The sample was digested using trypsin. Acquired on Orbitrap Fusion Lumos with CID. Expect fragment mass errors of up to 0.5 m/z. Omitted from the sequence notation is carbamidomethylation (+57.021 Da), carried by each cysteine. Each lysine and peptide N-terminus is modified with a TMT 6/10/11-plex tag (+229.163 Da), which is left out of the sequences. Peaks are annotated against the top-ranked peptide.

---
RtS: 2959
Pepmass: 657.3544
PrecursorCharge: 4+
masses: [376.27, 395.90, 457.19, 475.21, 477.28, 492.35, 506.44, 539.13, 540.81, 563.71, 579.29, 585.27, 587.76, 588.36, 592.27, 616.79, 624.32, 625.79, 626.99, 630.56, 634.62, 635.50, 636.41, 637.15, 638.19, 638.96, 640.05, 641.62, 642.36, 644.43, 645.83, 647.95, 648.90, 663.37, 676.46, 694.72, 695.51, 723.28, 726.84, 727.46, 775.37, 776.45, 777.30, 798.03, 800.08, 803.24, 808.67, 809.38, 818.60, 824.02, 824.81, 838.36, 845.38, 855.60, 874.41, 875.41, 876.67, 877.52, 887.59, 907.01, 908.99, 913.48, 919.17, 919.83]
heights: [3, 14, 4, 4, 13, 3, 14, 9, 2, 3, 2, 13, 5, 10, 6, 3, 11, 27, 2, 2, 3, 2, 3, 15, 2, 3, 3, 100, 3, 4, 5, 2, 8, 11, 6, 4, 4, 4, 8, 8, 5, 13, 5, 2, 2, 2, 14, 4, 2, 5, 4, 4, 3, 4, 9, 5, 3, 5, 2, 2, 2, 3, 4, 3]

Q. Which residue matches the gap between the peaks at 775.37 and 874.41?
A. The interval measures 99.04 and matches valine (V), residue mass 99.07.

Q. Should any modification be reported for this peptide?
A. Yes, report oxidation on M11.

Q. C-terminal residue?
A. Residue: lysine (K).

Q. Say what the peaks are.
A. {"376.27": "y1+ +K", "395.90": "y3++ +GK", "808.67": "y10++", "585.27": "y11+++ +H", "775.37": "b5+", "874.41": "b6+ +V", "506.44": "b7++ +H", "875.41": "b6+ M+1"}

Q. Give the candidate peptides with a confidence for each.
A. GQTCVVHYTGM[Oxidation]LEDGKK (0.99)

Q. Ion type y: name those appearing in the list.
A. y1, y3, y10 and y11.